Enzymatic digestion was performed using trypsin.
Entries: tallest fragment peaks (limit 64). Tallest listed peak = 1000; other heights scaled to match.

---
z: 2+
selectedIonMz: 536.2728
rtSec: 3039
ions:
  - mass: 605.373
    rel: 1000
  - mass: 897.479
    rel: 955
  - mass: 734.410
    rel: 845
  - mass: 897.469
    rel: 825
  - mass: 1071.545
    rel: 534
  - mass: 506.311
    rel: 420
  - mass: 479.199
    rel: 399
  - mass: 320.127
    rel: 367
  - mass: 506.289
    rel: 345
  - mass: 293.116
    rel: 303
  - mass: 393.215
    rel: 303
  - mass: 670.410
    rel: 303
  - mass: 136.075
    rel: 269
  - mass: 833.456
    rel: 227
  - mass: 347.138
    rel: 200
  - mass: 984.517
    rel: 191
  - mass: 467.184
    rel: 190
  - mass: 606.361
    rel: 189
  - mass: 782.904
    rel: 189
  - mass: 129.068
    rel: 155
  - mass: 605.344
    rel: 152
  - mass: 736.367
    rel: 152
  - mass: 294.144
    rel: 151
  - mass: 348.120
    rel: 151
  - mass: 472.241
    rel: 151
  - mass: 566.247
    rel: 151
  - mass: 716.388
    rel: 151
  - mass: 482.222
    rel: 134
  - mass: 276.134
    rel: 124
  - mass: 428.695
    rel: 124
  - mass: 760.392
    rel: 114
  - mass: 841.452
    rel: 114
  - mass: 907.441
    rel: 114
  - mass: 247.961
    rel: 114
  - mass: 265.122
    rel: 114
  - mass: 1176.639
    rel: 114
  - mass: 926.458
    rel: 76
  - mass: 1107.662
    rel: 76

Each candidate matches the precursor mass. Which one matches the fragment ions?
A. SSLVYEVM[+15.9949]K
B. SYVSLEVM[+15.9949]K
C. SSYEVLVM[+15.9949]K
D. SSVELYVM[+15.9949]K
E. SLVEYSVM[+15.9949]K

Answer: C
In terms of matched b and y ions, the counts are 4 for A, 3 for B, 8 for C, 4 for D and 3 for E.

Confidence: 99%
Peak annotations:
| m/z | ion |
|---|---|
| 136.075 | immonium Y |
| 293.116 | int(YE) |
| 294.144 | y2 |
| 320.127 | b3-H2O |
| 393.215 | y3 |
| 467.184 | b4 |
| 566.247 | b5 |
| 605.373 | y5 |
| 716.388 | y6-H2O |
| 734.410 | y6 |
| 760.392 | b7-H2O |
| 897.479 | y7 |
| 907.441 | b8-H2O |
| 984.517 | y8 |
| 1071.545 | prec |